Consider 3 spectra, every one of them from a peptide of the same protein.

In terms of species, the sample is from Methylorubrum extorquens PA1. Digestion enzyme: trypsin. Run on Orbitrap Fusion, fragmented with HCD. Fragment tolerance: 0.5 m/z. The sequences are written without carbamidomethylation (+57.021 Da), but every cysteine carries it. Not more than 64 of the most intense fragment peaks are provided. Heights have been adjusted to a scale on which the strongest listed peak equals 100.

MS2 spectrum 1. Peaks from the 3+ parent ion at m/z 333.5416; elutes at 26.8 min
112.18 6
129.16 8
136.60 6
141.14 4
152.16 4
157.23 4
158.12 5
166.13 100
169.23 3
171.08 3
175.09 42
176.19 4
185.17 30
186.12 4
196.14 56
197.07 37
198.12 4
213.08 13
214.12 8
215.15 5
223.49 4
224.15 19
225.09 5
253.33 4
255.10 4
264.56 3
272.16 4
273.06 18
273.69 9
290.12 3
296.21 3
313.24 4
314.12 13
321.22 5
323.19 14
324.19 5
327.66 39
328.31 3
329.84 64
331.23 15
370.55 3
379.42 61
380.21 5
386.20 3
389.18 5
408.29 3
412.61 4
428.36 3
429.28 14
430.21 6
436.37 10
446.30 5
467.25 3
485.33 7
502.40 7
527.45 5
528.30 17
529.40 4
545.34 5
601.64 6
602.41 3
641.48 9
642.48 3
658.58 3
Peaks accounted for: y_2(2+) (166.13), y_1 (175.09), y_4(2+) (273.06), y_2-NH3 (314.12), b_3-H2O (323.19), p-H2O(3+) (327.66), y_5(2+) (329.84), y_2 (331.23), y_6(2+) (379.42), y_3-NH3 (429.28), y_3 (446.30), y_4-NH3 (528.30), y_4-NH3+i (529.40), y_4 (545.34)
Possible peptides:
1) QLVLVDRR, probability 99%

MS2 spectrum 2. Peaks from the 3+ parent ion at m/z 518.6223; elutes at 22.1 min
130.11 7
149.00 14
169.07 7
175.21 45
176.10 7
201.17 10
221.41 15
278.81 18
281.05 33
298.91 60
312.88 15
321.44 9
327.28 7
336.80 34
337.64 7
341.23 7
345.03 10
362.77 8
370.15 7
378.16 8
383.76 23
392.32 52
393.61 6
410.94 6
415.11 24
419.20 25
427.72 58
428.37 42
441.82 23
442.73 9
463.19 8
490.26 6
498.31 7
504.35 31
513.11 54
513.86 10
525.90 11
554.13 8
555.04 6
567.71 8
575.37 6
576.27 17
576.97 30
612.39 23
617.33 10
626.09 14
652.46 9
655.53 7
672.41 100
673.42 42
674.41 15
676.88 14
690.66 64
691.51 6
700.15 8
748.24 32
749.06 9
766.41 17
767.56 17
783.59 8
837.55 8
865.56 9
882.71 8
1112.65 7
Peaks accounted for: y_1 (175.21), b_4(2+) (278.81), y_6(2+) (336.80), b_6(2+) (392.32), b_7(2+) (441.82), b_8(2+) (490.26), y_4 (504.35), p-H2O(3+) (513.11), b_9(2+) (525.90), y_5 (575.37), b_10(2+) (576.27), y_11-H2O(2+) (612.39), b_11(2+) (626.09), b_5-NH3 (652.46), y_6 (672.41), y_6+i (673.42), b_12(2+) (690.66), b_6 (783.59), b_7 (882.71), y_10 (1112.65)
Possible peptides:
1) RRENLNVPATVER, probability 99%

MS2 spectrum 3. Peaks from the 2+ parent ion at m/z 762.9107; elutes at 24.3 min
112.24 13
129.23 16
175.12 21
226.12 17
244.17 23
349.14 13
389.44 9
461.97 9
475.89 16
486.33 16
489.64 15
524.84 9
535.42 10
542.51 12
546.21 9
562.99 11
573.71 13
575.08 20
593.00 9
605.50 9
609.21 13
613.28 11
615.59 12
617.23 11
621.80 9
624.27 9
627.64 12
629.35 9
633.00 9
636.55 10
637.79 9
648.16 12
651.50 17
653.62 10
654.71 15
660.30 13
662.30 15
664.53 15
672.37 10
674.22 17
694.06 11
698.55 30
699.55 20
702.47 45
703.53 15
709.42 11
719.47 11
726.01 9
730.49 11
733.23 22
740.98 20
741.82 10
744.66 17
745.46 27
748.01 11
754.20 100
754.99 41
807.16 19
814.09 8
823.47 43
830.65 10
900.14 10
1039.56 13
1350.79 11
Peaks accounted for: y_1 (175.12), y_2-H2O (244.17), y_3 (349.14), b_4 (486.33), b_6 (702.47), b_6+i (703.53), y_12(2+) (719.47), p-H2O(2+) (754.20), y_7 (823.47), y_9 (1039.56), b_12 (1350.79)
Possible peptides:
1) SNKRTDTFILSSR, probability 99%

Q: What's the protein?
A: Large ribosomal subunit protein uL2 (rplB, A9W4Q4).

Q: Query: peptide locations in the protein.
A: QLVLVDRR (15-22), RRENLNVPATVER (69-81), SNKRTDTFILSSR (261-273).

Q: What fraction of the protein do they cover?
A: Covered: 34 of 278 residues = 12%.